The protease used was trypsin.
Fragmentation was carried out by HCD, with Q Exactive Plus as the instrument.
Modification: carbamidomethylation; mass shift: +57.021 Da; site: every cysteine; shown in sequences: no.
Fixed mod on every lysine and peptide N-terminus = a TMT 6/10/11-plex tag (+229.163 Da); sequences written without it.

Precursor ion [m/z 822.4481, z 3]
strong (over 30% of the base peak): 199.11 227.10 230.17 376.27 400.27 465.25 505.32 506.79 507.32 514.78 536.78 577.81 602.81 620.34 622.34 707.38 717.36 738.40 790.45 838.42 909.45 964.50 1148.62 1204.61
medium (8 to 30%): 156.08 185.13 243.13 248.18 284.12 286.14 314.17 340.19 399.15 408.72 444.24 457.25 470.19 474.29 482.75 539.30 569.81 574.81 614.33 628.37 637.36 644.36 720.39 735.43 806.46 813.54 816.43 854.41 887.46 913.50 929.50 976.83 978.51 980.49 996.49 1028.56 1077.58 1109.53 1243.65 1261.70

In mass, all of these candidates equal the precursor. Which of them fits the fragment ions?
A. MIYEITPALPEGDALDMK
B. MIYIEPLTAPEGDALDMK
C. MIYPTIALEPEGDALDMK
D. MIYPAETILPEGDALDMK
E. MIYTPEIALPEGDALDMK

Choice E, MIYTPEIALPEGDALDMK. How many b and y ions match? 13 for A, 11 for B, 11 for C, 12 for D and 15 for E.

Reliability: good
Peak labels: whole tag 230.17, int(PEG) 284.12, int(EIA) 314.17, int(PEI) 340.19, y1+ 376.27, int(PEGD) 399.15, int(PEGDA) 470.19, b2+ 474.29, y2+ 507.32, y9++ 602.81, y3+ 622.34, b3+ 637.36, b4-H2O+ 720.39, y4+ 735.43, b4+ 738.40, y5+ 806.46, parent-H2O+++ 816.43, b6+ 964.50, y7+ 978.51, b7+ 1077.58, b8+ 1148.62, y9+ 1204.61, b9+ 1261.70